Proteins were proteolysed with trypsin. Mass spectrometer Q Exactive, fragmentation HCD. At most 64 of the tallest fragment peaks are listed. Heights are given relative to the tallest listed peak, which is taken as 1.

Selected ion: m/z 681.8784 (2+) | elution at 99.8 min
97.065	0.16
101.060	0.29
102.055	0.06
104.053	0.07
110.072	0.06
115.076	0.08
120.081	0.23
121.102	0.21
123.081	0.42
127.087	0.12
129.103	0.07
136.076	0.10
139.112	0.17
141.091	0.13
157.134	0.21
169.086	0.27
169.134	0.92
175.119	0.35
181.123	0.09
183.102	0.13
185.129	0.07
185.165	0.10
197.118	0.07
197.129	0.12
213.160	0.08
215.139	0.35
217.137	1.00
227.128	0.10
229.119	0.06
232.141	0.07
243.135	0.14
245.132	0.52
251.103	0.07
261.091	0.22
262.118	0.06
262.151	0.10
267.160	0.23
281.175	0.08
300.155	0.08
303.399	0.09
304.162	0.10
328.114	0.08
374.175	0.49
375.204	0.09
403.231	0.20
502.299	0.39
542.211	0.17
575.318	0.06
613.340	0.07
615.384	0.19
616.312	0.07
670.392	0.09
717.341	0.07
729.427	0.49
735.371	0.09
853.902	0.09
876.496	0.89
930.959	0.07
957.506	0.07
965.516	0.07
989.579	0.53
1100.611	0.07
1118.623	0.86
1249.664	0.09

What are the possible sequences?
LMELFNIVVER [very high, 99%]

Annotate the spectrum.
102.055 (imm. E); 104.053 (imm. M); 120.081 (imm. F); 175.119 (y1); 185.165 (IV-CO internal); 213.160 (IV internal); 215.139 (EL-CO internal); 217.137 (a2); 229.119 (VE internal); 243.135 (EL internal); 245.132 (b2); 261.091 (ME internal); 262.118 (FN internal); 304.162 (y2); 374.175 (b3); 375.204 (LFN internal); 403.231 (y3); 502.299 (y4); 615.384 (y5); 616.312 (b5-H2O); 729.427 (y6); 876.496 (y7); 989.579 (y8); 1100.611 (y9-H2O); 1118.623 (y9); 1249.664 (y10)